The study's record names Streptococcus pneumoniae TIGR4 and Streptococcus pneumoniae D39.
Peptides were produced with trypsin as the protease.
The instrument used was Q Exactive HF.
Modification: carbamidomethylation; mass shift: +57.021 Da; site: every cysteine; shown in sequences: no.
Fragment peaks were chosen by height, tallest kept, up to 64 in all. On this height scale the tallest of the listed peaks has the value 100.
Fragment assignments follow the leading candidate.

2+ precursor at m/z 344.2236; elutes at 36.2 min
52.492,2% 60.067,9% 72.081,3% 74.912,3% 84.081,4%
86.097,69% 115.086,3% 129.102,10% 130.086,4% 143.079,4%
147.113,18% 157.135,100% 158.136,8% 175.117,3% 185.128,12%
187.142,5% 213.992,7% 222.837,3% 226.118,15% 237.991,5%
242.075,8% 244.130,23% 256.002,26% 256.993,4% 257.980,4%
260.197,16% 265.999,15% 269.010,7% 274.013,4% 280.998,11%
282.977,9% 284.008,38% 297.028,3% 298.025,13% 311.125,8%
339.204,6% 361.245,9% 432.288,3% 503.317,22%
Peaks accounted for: immonium K-NH3 at 84.081; immonium L/I at 86.097; y1-H2O at 129.102; y1-NH3 at 130.086; y1 at 147.113; a2 at 157.135; a2 isotope at 158.136; b2 at 185.128; int(AAT-H2O) at 226.118; int(AAT) at 244.130; y2 at 260.197; y3 at 361.245; y5 at 503.317
Suggested sequence: AIAATLK
ID confidence: 99%
Modifications: none; Intensity explained: 60%; Bond coverage: 4 of 6; From protein: Alanine--tRNA ligase (alaS, Q04JW5); Residues: 719-725